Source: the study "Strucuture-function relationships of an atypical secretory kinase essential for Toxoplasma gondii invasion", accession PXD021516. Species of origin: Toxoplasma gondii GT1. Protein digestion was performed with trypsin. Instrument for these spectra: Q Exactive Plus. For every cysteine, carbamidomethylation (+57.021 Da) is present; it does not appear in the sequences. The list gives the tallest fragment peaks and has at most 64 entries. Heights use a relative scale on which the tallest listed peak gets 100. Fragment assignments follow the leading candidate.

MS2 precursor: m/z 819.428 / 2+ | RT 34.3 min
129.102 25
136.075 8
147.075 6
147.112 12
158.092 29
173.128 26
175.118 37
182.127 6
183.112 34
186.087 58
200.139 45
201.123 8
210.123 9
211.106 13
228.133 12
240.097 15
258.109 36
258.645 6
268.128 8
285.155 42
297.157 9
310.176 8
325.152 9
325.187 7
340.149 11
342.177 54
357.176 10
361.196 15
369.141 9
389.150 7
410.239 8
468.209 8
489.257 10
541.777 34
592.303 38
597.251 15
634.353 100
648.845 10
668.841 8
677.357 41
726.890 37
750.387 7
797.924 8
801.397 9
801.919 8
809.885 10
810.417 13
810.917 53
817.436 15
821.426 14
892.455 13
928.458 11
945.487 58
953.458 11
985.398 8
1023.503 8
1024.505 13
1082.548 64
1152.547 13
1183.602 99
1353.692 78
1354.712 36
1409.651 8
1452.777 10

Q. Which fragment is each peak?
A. 175.118 is y1, 361.196 is y2, 489.257 is y3, 817.436 is y6, 945.487 is y7, 1082.548 is y8, 541.777 is y8²⁺, 1183.602 is y9, 592.303 is y9²⁺, 648.845 is y10²⁺, 1353.692 is y11, 677.357 is y11²⁺, 1452.777 is y12, 726.890 is y12²⁺, 186.087 is b2, 285.155 is b3, 342.177 is b4, 821.426 is b8, 928.458 is y7-NH3, 668.841 is y11-NH3²⁺, 268.128 is b3-NH3, 325.152 is b4-NH3, 158.092 is a2, 810.417 is precursor-H2O²⁺, 810.917 is precursor-NH3²⁺, 228.133 is AVG internal

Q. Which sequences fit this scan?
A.
1. NAVGITHQNTLQWR [confident, 99%]

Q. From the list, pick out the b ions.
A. b2, b3, b4 and b8.